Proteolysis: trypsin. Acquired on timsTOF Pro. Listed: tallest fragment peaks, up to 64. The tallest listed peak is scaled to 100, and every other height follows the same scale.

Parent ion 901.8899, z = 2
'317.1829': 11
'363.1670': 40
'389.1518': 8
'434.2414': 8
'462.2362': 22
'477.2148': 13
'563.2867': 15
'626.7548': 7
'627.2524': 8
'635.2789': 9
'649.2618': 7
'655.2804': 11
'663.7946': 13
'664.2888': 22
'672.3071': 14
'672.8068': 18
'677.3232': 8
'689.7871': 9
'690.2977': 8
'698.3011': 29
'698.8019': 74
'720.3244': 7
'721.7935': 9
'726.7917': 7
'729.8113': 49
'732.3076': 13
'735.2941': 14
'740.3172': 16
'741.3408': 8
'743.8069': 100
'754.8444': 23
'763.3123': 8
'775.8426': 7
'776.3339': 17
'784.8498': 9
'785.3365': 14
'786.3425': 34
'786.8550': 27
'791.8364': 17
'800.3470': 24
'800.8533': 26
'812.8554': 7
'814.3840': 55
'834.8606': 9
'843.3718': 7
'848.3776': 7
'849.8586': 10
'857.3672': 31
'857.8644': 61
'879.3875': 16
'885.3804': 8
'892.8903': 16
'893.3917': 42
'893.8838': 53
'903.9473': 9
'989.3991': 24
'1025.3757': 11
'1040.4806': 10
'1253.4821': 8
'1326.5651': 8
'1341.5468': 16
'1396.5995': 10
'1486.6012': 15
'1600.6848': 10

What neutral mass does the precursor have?
Mass (neutral) 1801.765 Da, computed as (m/z − 1.00728) × 2.

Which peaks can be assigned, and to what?
317.1829 -> y3 +INA; 477.2148 -> y4 +C[+57.0215]; 649.2618 -> y6 +DG; 763.3123 -> y7 +N; 989.3991 -> y9 +PE; 1341.5468 -> y12 +TNH; 784.8498 -> y14^2+ +QV; 363.1670 -> b3 +YAQ; 462.2362 -> b4 +V; 563.2867 -> b5 +T; 677.3232 -> b6 +N; 814.3840 -> b7 +H; 1040.4806 -> b9 +PE; 635.2789 -> b11^2+ +ND; 1326.5651 -> b12 +G; 663.7946 -> b12^2+; 1486.6012 -> b13 +C[+57.0215]; 743.8069 -> b13^2+; 800.3470 -> b14^2+ +I; 857.3672 -> b15^2+ +N; 775.8426 -> y14-H2O^2+; 776.3339 -> y14-NH3^2+; 655.2804 -> b12-NH3^2+; 735.2941 -> b13-NH3^2+; 791.8364 -> b14-NH3^2+; 434.2414 -> a4; 892.8903 -> precursor-H2O^2+; 893.3917 -> precursor-NH3^2+; 800.8533 -> b14^2+ iso1; 857.8644 -> b15^2+ iso1

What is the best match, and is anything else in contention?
{"YAQVTNHPENDGC[+57.0215]INA": 0.99}

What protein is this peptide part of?
Ribosome biogenesis protein NSA2 homolog (EDS130_LOCUS10086, A0A814LIP8, Adineta ricciae), residues 239 to 254; the same sequence is also encoded elsewhere (other genes: 2).

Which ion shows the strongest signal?
m/z 743.8069 is due to b13^2+, that is, the first 13 residues (YAQVTNHPENDGC), charge 2+.

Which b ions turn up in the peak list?
b3, b4, b5, b6, b7, b9, b11, b12, b13, b14 and b15.

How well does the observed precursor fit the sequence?
The m/z should be 901.8918 in theory, so the error is -2.1 ppm.